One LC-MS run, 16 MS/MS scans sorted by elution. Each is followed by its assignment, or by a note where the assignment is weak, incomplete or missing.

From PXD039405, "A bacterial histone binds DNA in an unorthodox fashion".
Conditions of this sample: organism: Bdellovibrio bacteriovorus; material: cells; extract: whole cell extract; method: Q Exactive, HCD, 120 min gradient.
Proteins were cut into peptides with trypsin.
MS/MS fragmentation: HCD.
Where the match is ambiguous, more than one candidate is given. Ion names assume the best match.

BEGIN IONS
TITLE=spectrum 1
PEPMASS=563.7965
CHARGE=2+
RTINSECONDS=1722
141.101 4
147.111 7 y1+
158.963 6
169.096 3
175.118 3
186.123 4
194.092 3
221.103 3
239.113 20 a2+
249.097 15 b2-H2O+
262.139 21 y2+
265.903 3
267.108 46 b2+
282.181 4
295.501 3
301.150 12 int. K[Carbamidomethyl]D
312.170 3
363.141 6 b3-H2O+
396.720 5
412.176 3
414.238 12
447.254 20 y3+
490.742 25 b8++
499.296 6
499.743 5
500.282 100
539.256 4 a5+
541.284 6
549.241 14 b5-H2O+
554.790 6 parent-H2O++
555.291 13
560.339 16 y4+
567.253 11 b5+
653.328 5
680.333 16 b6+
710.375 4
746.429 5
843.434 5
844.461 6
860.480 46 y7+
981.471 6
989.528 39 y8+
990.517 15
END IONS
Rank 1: HENSVLK[Carbamidomethyl]DK (confidence 0.75)

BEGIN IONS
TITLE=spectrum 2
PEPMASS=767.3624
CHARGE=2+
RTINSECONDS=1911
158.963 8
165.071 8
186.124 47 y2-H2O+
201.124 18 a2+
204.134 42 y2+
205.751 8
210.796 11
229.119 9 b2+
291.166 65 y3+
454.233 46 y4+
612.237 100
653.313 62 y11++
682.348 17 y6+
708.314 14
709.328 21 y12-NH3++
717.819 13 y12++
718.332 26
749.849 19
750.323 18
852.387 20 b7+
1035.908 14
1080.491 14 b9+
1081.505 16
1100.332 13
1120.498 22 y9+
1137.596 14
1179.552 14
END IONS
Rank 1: VEGKEDH[Carbamidomethyl]EVYSGK (confidence 0.50); alternatively VEGKE[Carbamidomethyl]DHEVYSGK (confidence 0.10); alternatively VEGK[Carbamidomethyl]EDHEVYSGK (confidence 0.10); alternatively VEGKED[Carbamidomethyl]HEVYSGK (confidence 0.05)

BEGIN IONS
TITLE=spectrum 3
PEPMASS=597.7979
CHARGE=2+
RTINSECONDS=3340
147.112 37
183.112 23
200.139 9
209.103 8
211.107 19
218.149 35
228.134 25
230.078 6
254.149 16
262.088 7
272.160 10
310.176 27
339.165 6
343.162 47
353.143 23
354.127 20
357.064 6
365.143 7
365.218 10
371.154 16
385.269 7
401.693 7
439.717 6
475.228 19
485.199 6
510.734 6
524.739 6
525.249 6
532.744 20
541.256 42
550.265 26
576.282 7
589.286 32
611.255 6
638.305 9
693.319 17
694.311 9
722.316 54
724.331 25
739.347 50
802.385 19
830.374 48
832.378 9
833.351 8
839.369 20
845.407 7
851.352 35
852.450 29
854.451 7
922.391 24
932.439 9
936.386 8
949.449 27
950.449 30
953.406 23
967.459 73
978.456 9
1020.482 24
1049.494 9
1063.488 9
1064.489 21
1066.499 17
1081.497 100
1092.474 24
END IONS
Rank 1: unassigned

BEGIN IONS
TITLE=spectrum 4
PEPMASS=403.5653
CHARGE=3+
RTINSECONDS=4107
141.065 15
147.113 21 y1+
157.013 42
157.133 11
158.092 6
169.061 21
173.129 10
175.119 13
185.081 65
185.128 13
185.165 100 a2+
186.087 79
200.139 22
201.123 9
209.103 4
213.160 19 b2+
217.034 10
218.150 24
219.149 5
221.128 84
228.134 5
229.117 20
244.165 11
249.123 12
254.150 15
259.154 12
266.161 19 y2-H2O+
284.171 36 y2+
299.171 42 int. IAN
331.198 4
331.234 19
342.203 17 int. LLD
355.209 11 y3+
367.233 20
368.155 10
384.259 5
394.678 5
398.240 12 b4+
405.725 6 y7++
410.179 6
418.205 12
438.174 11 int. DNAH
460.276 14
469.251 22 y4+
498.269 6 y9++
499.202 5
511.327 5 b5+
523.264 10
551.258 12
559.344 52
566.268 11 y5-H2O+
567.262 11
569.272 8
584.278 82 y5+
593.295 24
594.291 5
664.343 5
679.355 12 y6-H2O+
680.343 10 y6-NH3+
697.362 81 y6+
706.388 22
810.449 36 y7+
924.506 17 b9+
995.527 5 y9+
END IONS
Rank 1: VIANLLDNAHK at M+1 (confidence 0.99)
Explained intensity: 43%; Backbone bonds with an ion: 8 of 10; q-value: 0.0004; Order taken from the database: V1-I2, A3-N4

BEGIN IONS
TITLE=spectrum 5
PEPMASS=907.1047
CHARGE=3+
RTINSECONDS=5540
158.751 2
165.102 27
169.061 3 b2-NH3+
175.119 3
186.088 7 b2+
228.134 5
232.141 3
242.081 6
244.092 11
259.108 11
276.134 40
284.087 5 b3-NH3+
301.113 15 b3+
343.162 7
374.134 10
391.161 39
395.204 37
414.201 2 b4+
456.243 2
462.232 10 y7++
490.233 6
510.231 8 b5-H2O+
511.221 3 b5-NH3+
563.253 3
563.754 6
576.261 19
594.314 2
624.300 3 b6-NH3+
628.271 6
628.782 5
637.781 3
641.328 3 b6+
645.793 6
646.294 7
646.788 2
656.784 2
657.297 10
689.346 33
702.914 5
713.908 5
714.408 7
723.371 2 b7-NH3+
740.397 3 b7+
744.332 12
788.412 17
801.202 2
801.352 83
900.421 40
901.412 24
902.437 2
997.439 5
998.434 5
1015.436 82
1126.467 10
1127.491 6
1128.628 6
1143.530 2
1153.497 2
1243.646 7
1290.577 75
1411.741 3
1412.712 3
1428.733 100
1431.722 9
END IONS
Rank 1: GQDINLVVDDKNHISM[Oxidation]EQYEQVK at M+1 (confidence 0.55); alternatively GQDINLVVDDKN[Deamidated]HISM[Oxidation]EQYEQVK (confidence 0.15)

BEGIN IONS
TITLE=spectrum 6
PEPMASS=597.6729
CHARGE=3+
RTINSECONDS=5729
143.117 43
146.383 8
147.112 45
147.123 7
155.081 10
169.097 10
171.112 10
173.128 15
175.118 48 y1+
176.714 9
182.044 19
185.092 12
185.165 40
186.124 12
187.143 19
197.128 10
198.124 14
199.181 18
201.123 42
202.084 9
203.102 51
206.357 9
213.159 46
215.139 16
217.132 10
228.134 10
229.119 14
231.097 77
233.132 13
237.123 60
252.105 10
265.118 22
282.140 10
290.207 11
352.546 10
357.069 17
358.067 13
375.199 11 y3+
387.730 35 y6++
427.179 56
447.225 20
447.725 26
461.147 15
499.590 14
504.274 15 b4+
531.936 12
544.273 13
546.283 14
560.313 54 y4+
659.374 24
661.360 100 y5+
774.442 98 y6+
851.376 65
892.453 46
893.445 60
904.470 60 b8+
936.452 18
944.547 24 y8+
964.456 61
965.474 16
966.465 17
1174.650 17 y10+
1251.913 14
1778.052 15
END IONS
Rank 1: KFDILTEGIITK[Carbamidomethyl]AER (confidence 0.75)

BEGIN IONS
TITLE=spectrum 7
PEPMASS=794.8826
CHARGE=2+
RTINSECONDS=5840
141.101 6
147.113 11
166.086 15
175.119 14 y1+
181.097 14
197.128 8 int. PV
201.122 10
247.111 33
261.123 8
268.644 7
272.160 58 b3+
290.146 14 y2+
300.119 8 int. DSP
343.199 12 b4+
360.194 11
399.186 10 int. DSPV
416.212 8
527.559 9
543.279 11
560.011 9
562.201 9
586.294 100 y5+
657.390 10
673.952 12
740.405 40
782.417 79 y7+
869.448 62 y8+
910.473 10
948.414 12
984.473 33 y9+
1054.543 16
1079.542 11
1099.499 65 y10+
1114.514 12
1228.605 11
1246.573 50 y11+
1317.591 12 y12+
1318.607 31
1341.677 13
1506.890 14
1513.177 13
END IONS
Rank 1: TGIAFDDSPVPAQN[Deamidated]R (confidence 0.98)
Explained intensity: 59%; Backbone bonds with an ion: 9 of 14; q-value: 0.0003; Order taken from the database: T1-I3, P9-V10, P11-Q13

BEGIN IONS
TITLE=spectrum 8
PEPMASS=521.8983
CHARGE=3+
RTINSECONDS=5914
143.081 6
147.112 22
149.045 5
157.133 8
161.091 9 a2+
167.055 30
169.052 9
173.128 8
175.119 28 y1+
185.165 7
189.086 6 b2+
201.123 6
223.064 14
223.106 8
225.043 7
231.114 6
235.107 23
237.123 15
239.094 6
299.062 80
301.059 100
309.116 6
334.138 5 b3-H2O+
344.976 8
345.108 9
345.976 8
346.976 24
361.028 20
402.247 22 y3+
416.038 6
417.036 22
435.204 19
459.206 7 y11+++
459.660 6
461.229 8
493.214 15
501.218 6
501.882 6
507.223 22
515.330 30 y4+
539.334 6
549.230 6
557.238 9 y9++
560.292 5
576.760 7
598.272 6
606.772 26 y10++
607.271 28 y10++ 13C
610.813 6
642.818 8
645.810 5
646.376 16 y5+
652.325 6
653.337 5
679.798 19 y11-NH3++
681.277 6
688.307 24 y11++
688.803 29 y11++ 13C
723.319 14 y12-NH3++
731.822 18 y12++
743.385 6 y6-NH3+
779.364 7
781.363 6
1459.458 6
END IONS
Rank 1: TSYVEDANMLQVR with a calcium ion in place of two protons (+37.947 Da) (unlocalised) (confidence 0.90)

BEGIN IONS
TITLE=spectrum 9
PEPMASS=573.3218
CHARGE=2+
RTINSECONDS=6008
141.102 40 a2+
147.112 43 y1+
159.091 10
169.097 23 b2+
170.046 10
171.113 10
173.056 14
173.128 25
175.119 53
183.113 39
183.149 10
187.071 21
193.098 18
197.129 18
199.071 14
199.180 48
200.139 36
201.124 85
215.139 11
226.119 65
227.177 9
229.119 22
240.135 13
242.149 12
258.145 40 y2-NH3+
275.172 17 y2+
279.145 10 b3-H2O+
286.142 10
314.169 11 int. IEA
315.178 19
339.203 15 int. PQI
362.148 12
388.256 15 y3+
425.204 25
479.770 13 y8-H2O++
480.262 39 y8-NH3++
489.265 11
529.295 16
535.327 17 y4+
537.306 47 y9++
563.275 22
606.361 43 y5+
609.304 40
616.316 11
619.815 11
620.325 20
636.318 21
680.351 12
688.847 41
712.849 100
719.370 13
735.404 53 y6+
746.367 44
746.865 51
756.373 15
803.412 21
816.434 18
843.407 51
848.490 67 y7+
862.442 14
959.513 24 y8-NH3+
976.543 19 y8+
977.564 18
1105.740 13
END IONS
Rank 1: APQIEAFLQK at M+1 (confidence 0.99)
Explained intensity: 31%; Backbone bonds with an ion: 9 of 9; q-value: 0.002; Order taken from the database: none

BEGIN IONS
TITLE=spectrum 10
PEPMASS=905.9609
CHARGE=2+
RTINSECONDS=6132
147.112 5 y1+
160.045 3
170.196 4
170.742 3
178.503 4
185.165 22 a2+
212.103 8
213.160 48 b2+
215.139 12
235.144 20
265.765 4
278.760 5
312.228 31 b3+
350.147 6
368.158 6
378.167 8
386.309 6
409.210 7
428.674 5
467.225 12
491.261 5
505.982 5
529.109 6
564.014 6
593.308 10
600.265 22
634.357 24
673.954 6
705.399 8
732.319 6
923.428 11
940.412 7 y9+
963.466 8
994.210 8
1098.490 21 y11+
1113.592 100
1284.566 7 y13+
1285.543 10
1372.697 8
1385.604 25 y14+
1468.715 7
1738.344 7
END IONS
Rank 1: VIVITGEGTSFC[Carbamidomethyl]AGGDVK at M+1 (confidence 0.90)
Explained intensity: 31%; Backbone bonds with an ion: 7 of 17; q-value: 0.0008; Order taken from the database: V1-I2, G6-E7, G8-T9, S10-V17

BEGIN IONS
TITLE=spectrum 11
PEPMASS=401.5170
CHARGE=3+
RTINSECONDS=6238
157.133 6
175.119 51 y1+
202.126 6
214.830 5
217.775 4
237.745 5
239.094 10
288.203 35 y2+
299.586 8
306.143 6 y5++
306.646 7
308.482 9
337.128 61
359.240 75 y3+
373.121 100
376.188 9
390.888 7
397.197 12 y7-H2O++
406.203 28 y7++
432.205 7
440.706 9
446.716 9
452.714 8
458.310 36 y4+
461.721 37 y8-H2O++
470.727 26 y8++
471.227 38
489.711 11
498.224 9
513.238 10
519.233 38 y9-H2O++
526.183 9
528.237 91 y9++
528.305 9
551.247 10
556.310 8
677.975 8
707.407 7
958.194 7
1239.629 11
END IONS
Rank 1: FDESIDVALR with a calcium ion in place of two protons (+37.947 Da); the site is not settled (confidence 0.90)

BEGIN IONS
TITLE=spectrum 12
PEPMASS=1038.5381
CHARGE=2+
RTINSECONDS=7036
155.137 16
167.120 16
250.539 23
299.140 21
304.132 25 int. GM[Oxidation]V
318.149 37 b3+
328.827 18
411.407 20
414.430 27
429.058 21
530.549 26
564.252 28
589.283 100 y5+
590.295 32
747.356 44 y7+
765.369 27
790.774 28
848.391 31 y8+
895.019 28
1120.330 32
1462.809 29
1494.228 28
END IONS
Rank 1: IGM[Oxidation]VVDQELLITGTPDETK at M+1 (confidence 0.60)

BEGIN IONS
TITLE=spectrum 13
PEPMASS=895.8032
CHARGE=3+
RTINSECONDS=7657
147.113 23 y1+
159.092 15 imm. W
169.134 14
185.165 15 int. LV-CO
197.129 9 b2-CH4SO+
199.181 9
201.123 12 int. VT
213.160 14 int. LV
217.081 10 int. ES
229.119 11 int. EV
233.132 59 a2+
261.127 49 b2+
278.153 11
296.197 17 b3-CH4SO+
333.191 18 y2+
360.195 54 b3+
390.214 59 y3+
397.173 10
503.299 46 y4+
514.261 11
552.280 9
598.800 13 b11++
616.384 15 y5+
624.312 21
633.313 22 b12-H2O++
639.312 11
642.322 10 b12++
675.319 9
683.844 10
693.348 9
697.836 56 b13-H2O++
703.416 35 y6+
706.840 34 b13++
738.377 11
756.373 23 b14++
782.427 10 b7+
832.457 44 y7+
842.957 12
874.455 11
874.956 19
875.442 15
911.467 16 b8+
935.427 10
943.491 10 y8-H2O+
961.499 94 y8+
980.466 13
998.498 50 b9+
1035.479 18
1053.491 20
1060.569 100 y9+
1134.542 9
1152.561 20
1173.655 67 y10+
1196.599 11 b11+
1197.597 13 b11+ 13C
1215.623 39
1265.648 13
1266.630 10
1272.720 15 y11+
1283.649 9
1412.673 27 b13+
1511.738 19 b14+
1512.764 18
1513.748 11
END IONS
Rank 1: M[Oxidation]LVTALHESPTSEVLVEESILGWK at M+1 (confidence 0.99)
Explained intensity: 74%; Backbone bonds with an ion: 18 of 23; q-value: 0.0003; Order taken from the database: M1-L2, T4-H7, P10-T11

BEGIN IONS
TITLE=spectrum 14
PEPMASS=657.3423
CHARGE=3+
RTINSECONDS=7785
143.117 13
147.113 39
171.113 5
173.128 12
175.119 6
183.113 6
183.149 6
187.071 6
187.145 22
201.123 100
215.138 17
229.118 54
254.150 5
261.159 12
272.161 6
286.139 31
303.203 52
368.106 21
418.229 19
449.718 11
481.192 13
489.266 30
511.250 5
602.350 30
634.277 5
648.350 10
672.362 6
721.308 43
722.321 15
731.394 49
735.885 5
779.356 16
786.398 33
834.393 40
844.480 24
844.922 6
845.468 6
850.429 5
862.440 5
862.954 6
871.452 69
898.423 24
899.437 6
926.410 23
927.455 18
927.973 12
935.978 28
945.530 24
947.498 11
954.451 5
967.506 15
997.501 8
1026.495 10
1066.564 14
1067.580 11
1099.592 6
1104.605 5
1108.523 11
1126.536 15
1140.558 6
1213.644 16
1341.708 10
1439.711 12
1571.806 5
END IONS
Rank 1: no reliable match

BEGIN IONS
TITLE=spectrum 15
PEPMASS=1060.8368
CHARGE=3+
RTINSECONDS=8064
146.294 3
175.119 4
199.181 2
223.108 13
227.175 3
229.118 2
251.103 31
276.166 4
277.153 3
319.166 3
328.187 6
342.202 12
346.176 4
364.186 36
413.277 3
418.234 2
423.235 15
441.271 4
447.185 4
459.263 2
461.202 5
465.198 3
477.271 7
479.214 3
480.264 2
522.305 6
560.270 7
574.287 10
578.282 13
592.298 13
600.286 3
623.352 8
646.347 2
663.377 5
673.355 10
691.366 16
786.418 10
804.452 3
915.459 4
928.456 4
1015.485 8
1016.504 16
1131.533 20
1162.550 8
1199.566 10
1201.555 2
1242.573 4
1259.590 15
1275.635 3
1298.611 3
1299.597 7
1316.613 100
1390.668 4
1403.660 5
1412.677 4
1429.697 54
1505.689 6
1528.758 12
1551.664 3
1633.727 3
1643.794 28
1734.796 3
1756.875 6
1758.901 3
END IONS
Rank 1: no confident match

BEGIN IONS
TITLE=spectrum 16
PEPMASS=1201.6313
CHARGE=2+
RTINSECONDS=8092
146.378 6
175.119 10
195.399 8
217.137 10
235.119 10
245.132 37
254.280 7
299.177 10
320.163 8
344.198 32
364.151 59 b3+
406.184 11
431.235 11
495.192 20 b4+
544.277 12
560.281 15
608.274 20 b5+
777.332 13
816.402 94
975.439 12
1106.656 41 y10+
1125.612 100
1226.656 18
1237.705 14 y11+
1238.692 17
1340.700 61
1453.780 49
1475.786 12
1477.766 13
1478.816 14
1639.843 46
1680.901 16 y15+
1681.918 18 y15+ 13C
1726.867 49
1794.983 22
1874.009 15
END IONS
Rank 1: TFDMIISDLQMPHVTGIELLK at M+1 (confidence 0.90)
Explained intensity: 21%; Backbone bonds with an ion: 6 of 20; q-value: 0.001; Order taken from the database: T1-D3, S7-Q10, P12-K21